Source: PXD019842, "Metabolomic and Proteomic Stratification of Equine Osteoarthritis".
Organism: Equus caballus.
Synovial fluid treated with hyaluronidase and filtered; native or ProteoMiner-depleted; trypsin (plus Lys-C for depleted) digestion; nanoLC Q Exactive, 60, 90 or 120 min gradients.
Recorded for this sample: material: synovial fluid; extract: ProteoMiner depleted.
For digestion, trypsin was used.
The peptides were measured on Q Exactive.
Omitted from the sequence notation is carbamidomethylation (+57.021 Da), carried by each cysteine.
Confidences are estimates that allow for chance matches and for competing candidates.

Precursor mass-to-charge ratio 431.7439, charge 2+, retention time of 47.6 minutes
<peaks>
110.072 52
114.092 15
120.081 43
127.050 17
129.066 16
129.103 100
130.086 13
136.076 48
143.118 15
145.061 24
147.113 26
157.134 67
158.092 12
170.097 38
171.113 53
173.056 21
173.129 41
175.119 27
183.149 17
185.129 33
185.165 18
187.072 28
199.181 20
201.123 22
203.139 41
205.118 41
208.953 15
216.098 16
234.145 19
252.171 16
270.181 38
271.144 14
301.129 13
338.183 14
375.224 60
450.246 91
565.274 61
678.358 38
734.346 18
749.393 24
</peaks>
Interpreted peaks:
y4	450.246
a2	157.134
y5	565.274
immonium F	120.081
y6	678.358
b2	185.129
y1	175.119
y7	749.393
y1-NH3	158.092
Rank 1: LAIDAGFR
Assignment confidence: 0.99
PTMs: none
Elemental formula: C39H63N11O11
Calculated monoisotopic mass: 861.4709 Da
Error: +2.8 ppm
Intensity explained: 31%
Neutral mass: 861.473 Da
Stretches of unproven order: A5-F7